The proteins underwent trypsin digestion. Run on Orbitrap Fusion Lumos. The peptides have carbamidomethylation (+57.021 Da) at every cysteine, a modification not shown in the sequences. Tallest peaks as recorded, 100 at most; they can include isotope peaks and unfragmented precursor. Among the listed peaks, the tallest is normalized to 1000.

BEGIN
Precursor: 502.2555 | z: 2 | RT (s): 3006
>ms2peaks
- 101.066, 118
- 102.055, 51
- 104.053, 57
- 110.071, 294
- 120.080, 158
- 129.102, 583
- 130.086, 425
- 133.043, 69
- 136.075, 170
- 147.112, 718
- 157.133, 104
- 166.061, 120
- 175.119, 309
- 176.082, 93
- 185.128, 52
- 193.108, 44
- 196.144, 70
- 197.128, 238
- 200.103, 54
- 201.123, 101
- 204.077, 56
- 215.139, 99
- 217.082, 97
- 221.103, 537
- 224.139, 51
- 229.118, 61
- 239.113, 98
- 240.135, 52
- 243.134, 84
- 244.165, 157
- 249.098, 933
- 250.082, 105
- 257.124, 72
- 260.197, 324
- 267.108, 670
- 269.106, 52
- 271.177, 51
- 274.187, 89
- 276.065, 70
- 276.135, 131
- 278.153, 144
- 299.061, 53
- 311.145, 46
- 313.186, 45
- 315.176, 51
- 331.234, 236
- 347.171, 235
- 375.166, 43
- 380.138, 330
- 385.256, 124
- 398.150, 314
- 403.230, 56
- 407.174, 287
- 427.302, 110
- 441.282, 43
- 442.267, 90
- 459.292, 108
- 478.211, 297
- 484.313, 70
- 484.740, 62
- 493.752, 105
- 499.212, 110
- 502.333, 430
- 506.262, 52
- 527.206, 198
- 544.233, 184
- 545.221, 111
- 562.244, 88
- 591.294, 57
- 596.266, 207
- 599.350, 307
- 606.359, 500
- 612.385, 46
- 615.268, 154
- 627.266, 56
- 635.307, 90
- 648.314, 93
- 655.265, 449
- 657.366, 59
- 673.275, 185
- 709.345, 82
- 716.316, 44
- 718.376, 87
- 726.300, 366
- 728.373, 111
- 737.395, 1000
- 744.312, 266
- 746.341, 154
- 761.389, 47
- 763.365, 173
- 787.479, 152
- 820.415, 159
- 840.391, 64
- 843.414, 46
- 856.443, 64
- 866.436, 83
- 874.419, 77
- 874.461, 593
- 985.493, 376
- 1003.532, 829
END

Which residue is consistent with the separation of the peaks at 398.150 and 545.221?
The observed gap, 147.071, agrees with the residue mass of phenylalanine (F), 147.068.

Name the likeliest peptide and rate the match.
* EHMFQALK | 99%

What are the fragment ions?
y1 = 147.112 | y2 = 260.197 | y3 = 331.234 | y4 = 459.292 | y5 = 606.359 | y6 = 737.395 | y7 = 874.461 | b2 = 267.108 | b3 = 398.150 | b4 = 545.221 | b5 = 673.275 | b6 = 744.312 | y1-H2O = 129.102 | y1-NH3 = 130.086 | y4-H2O = 441.282 | y4-NH3 = 442.267 | b2-H2O = 249.098 | b3-H2O = 380.138 | b4-H2O = 527.206 | b5-H2O = 655.265 | b6-H2O = 726.300 | a1 = 102.055 | a2 = 239.113 | a6 = 716.316 | AL-CO internal = 157.133 | AL internal = 185.128 | QA internal = 200.103 | HM internal = 269.106 | FQ internal = 276.135 | QAL internal = 313.186 | FQA internal = 347.171 | MFQ internal = 407.174 | MFQA internal = 478.211 | HMFQ internal = 544.233 | immonium M = 104.053 | immonium H = 110.071 | immonium F = 120.080

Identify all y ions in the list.
y1, y2, y3, y4, y5, y6 and y7.

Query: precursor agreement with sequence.
With a calculated m/z of 502.2551, the error comes to +0.8 ppm.

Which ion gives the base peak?
You are looking at y6 at m/z 737.395, which corresponds to the last 6 residues (MFQALK), charge 1+.

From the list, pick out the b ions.
b2, b3, b4, b5 and b6.